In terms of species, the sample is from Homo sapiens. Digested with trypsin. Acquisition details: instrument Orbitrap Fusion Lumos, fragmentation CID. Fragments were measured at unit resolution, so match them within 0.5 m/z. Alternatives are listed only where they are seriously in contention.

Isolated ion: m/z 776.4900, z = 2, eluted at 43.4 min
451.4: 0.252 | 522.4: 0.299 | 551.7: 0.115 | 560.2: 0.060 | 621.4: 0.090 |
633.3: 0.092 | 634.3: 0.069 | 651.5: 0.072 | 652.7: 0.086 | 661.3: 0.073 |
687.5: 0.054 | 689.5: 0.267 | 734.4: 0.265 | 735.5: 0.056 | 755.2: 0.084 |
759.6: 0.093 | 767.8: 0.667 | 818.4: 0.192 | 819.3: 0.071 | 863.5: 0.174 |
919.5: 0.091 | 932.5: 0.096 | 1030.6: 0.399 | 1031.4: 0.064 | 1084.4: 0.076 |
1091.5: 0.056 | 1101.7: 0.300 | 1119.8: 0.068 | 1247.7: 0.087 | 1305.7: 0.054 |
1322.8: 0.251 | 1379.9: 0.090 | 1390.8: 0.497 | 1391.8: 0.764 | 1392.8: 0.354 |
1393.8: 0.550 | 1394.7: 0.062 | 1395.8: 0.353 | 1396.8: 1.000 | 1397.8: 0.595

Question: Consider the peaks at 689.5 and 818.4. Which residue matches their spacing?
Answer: They sit 128.9 apart, and that matches glutamate (E) (residue mass 129.0).

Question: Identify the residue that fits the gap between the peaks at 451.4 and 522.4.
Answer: Gap of 71.0 observed, consistent with residue mass 71.0 for alanine (A).

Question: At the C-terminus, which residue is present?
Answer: Lysine (K)

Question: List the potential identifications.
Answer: [TMTpro]-RVEELVAK[TMTpro], near certain

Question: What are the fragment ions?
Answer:
mz,ion
767.8,precursor-18^2+
1030.6,b6
1101.7,b7
522.4,y2
689.5,b3
734.4,y4
451.4,y1
818.4,b4
863.5,y5
621.4,y3
1084.4,b7-17
661.3,a3
819.3,b4 iso1
1031.4,b6 iso1
560.2,b2
1091.5,y7
735.5,y4 iso1